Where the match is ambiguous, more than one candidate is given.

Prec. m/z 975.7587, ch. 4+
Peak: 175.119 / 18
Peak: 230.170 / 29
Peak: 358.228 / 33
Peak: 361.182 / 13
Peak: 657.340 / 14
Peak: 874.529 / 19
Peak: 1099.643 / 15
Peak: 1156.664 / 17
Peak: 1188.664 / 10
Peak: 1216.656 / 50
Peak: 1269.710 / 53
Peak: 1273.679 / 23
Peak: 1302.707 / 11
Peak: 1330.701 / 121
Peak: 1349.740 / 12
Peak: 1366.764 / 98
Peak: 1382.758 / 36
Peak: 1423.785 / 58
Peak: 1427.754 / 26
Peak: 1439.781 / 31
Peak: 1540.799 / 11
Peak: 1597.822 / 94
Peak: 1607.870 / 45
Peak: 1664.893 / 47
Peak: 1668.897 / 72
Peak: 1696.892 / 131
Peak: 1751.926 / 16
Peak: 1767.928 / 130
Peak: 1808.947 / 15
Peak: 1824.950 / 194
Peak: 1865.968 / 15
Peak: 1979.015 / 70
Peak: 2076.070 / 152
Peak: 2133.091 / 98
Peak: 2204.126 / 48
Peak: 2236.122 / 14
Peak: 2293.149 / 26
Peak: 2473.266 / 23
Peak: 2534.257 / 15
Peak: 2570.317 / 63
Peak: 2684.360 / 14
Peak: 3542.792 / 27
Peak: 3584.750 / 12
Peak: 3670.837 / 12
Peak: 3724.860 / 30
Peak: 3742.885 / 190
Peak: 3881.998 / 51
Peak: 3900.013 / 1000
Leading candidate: [TMT6plex]-GAP[Oxidation]GEK[TMT6plex]GEGGP[Oxidation]P[Oxidation]GVAGPP[Oxidation]GGSGP[Oxidation]AGPP[Oxidation]GPQGVK[TMT6plex]GER
Conf.: 0.70
Also possible: another sequence or form (prob. 0.30)
Fragment assignments:
mz,ion
3900.013,prec
1824.950,b_16
2076.070,y_20
1696.892,b_14
1767.928,b_15
1366.764,y_11
2133.091,y_21
1597.822,b_13
1668.897,a_14
1979.015,y_19
1423.785,y_12
1269.710,y_10
2204.126,y_22
1664.893,y_15
1607.870,y_14
358.228,b_2
230.170,whole tag
3542.792,y_34
2293.149,b_22
1427.754,b_11
2473.266,y_25
874.529,y_6
175.119,y_1
1156.664,y_9
1751.926,y_16
2534.257,b_25
1808.947,y_17
1865.968,y_18
1099.643,y_8
657.340,b_5
2236.122,b_21
361.182,y_3
1349.740,y_11-NH3
1540.799,b_12

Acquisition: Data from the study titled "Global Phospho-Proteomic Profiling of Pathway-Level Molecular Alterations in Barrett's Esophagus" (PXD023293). Organism of origin: Homo sapiens. Conditions of this sample: material: esophageal biopsy; multiplexed: Barrett's esophagus, paired adjacent normal and non-Barrett's control biopsies. Digestion protease: trypsin. Measurements were performed with Q Exactive HF-X as the instrument. The software merged each recognised isotope cluster into one peak at charge 1.